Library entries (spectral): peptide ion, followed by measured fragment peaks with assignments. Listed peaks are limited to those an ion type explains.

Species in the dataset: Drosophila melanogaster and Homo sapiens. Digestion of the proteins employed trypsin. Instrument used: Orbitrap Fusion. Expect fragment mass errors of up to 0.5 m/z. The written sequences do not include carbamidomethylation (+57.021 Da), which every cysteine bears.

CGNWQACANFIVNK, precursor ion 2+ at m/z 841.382
(120.06,27) <Imm-F>
(129.09,49) <y1-H2O>
(132.95,21) <a1>
(147.09,23) <y1>
(159.04,17) <Imm-W>
(218.02,39) <b2>
(261.08,77) <y2>
(303.97,14) <a3>
(315.06,21) <b3-NH3>
(332.00,100) <b3>
(343.06,16) <y3-NH3>
(360.14,66) <y3>
(361.14,13) <y3 M+1>
(473.14,59) <y4>
(474.14,12) <y4 M+1>
(490.12,32) <a4>
(500.06,13) <b4-H2O>
(501.03,22) <b4-NH3>
(518.09,45) <b4>
(519.05,17) <b4 M+1>
(620.27,22) <y5>
(629.01,32) <b5-NH3>
(629.97,11) <b5-NH3 M+1>
(646.08,11) <b5>
(700.13,30) <b6-NH3>
(716.33,12) <y6-H2O>
(717.18,12) <b6>
(734.20,24) <y6>
(735.28,11) <y6 M+1>
(805.31,25) <y7>
(806.33,17) <y7 M+1>
(832.46,28) <p-H2O(2+)>
(965.28,56) <y8>
(966.28,13) <y8 M+1>
(1036.34,96) <y9>
(1037.29,30) <y9 M+1>
(1164.41,32) <y10>
(1165.34,21) <y10 M+1>
Reliability: 99%

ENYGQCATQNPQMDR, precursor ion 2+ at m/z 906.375
(136.12,31) <Imm-Y>
(175.09,20) <y1>
(215.96,16) <a2>
(244.14,12) <b2>
(388.90,17) <b3-H2O>
(444.83,12) <y7(2+)>
(446.03,31) <b4-H2O>
(564.08,11) <a5>
(574.01,13) <b5-H2O>
(646.08,100) <y5>
(735.11,18) <b6-NH3>
(760.26,65) <y6>
(761.06,30) <y6 M+1>
(888.31,12) <y7>
(989.30,32) <y8>
(990.30,19) <y8 M+1>
(1060.31,30) <y9>
(1061.33,25) <y9 M+1>
Reliability: 99%

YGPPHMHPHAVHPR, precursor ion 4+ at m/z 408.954
(136.06,100) <Imm-Y>
(175.07,12) <y1>
(193.11,8) <a2>
(272.09,23) <y2>
(358.64,18) <y6(2+)>
(439.33,18) <y11(3+)>
(508.22,14) <y4>
(509.18,5) <y4 M+1>
(541.27,6) <y9(2+)>
(579.23,26) <y5>
(580.17,9) <y5 M+1>
(609.76,12) <y10(2+)>
(658.31,28) <y11(2+)>
(716.23,8) <y6>
(717.19,4) <y6 M+1>
(813.27,30) <y7>
(814.23,12) <y7 M+1>
(1081.38,4) <y9>
Reliability: 99%